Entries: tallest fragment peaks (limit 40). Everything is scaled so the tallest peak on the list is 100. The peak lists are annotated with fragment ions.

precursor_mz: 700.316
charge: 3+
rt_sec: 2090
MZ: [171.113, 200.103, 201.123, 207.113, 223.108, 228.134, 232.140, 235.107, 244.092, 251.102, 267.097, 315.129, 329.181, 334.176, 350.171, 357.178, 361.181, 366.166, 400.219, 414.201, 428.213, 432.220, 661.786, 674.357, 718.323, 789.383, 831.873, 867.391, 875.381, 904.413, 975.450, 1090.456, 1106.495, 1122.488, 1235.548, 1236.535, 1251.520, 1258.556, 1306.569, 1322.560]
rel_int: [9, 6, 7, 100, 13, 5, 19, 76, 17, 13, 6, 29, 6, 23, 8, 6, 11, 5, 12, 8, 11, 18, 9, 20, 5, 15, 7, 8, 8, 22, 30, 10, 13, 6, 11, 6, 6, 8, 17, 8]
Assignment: no peptide assigned
Measured neutral mass: 2097.926 Da

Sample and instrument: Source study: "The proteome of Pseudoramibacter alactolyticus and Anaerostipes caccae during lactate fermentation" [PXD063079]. The study covers Anaerostipes caccae and Pseudoramibacter alactolyticus. Recorded for this sample: material: cells; time: mid-exponential phase. Digestion: trypsin. Measured on Q Exactive (HCD).